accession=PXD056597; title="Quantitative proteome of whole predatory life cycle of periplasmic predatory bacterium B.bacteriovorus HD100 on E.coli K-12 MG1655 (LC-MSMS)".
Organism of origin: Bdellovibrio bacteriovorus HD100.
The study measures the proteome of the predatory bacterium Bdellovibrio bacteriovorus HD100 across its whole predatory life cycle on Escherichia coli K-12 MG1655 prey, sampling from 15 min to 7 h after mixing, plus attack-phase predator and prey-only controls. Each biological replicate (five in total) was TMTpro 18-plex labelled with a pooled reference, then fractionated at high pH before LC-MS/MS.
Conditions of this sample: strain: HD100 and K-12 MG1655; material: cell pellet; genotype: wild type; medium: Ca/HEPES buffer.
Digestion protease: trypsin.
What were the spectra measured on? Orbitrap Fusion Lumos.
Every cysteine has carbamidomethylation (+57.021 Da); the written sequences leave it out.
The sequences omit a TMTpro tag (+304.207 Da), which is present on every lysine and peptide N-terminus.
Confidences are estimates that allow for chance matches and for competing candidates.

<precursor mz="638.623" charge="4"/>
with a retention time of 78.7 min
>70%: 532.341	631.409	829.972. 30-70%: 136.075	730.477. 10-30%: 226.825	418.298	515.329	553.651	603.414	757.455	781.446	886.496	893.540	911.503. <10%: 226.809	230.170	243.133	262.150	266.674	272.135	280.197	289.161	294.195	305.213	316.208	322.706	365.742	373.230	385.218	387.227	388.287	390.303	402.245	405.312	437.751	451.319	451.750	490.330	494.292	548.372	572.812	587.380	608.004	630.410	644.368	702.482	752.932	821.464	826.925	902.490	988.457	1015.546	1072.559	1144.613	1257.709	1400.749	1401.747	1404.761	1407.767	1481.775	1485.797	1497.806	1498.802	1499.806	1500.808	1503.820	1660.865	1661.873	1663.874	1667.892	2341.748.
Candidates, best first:
  INVVYPGKGEELEILNR | 99%
Modified residues: only the fixed ones
Calculated monoisotopic mass: 2550.4667 Da
Explained intensity: 79%
Protein: Putative Mg chelatase (Bd2797, Q6MJI0)
Residues: 202-218
Species: Bdellovibrio bacteriovorus
Measured neutral mass: 2550.463 Da
Order not shown by the fragments: N16-R17
Labelled peaks: b3 (631.409), y12(2+) (829.972), b2 (532.341), b4 (730.477), imm Y (136.075), y12(3+) (553.651), y13(2+) (911.503), y11(2+) (781.446), a3 (603.414), b1 (418.298), y4 (515.329), y6 (757.455), b5 (893.540), y7 (886.496), y5 (644.368), y9 (1072.559), a4 (702.482), y10(2+) (752.932), y3 (402.245), cleaved tag (305.213), y12-NH3(2+) (821.464), PGK internal (587.380), y2 (289.161), y13(3+) (608.004), y13-H2O(2+) (902.490), a1 (390.303), EL internal (243.133), y8 (1015.546), GK internal (490.330), y3-NH3 (385.218), y2-NH3 (272.135)